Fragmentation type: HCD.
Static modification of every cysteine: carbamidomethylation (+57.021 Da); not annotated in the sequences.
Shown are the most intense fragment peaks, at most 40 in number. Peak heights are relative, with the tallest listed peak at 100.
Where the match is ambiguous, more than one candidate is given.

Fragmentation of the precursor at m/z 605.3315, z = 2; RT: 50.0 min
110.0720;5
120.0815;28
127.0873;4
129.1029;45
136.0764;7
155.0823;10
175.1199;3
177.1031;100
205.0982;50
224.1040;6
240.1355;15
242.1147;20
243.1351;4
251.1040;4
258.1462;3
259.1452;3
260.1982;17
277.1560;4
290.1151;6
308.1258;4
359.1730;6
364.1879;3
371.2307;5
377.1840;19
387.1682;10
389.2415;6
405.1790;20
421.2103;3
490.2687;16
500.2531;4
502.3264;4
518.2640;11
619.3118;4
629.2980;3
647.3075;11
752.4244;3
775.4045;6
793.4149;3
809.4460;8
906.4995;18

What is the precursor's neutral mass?
Computed: 1208.648 Da. Method: (m/z − 1.00728) × 2.

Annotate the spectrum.
260.1982 (y_2 +KL); 389.2415 (y_3 +E); 502.3264 (y_4 +L); 752.4244 (y_6 +SY); 809.4460 (y_7 +G); 906.4995 (y_8 +P); 205.0982 (b_2 +GF); 371.2307 (y_3-18); 177.1031 (a_2); 127.0873 (PG-28 internal); 155.0823 (PG internal); 224.1040 (PGS-18 internal); 240.1355 (EK-18 internal); 242.1147 (PGS internal); 243.1351 (LE internal); 251.1040 (SY internal); 258.1462 (EK internal); 277.1560 (YL internal); 290.1151 (GSY-18 internal); 308.1258 (GSY internal); 364.1879 (SYL internal); 405.1790 (PGSY internal); 421.2103 (GSYL internal); 518.2640 (PGSYL internal); 647.3075 (PGSYLE internal); 120.0815 (imm F); 136.0764 (imm Y)

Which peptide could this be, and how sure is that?
GFVPGSYLEKL - 0.99

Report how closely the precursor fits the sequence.
The computed m/z is 605.3293; the error is therefore +3.6 ppm.

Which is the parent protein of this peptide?
Proline-serine-threonine phosphatase-interacting protein 1 (PSTPIP1, O43586), residues 406 to 416.